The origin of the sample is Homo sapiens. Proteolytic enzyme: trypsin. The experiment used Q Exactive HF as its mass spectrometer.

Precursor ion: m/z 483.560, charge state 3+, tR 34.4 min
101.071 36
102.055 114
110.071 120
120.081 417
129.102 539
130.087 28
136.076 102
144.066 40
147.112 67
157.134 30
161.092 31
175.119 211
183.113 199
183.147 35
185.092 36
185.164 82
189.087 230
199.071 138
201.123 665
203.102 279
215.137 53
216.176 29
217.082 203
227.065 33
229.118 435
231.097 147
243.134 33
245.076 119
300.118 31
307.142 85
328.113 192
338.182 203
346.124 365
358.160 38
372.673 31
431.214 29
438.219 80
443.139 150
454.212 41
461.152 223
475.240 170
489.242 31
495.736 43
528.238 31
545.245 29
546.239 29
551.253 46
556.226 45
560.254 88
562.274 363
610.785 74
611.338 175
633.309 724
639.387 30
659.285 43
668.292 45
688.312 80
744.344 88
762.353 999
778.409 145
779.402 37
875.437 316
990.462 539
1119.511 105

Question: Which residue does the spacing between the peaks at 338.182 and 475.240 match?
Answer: Gap 137.058: histidine (H), residue mass 137.059.

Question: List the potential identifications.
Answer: IDTQ[Deamidated]DIEASHYR
Assignment confidence: 0.99
Lower-ranked matches: none

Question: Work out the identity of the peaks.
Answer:
175.119,y1
338.182,y2
475.240,y3
562.274,y4
633.309,y5
762.353,y6
875.437,y7
438.219,y7++
990.462,y8
495.736,y8++
1119.511,y9
560.254,y9++
610.785,y10++
668.292,y11++
229.118,b2
545.245,y4-NH3
744.344,y6-H2O
372.673,y6-H2O++
551.253,y9-H2O++
659.285,y11-H2O++
556.226,b5-H2O
201.123,a2
189.087,internal DT-CO
199.071,internal DT-H2O
203.102,internal TQ[Deamidated]-CO
215.137,internal IE-CO
217.082,internal DT
231.097,internal TQ[Deamidated]
243.134,internal IE
245.076,internal Q[Deamidated]D
328.113,internal DTQ[Deamidated]-H2O
346.124,internal DTQ[Deamidated]
358.160,internal Q[Deamidated]DI
461.152,internal DTQ[Deamidated]D
102.055,imm E
110.071,imm H
136.076,imm Y

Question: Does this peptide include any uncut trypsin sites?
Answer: Zero.

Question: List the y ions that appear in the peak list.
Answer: y1, y2, y3, y4, y5, y6, y7, y8, y9, y10 and y11.

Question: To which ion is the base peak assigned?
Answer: Ion: y6. m/z: 762.353. Corresponds to the last 6 residues (EASHYR), charge 1+.